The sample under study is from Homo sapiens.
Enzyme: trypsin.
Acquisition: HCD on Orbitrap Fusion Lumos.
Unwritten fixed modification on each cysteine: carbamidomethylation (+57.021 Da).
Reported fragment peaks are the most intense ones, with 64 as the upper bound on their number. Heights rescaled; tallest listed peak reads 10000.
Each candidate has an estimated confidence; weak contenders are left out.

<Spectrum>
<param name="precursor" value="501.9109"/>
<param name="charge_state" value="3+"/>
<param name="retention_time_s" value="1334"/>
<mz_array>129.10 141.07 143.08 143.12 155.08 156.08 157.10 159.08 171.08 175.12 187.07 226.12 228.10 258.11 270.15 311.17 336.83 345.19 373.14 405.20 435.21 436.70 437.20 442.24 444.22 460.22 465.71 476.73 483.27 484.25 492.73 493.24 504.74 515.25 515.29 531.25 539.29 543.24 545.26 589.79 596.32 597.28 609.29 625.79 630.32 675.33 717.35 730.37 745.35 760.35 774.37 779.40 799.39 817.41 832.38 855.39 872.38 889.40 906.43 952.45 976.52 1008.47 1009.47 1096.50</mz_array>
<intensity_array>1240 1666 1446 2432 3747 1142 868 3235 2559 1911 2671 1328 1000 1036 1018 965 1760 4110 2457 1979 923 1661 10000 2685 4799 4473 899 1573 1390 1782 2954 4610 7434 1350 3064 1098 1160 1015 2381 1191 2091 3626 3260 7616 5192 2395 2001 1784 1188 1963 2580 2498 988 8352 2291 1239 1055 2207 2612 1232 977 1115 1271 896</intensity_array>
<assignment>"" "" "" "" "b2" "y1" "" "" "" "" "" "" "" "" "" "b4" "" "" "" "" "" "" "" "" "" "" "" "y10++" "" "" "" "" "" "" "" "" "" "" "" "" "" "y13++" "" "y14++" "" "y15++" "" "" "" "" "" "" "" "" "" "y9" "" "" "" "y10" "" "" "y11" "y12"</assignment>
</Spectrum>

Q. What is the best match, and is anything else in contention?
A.
1. GPVGPSGPPGKDGTSGH, secure, 99%

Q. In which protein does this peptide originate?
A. Collagen alpha-1(III) chain (COL3A1, P02461), residues 1140 to 1156.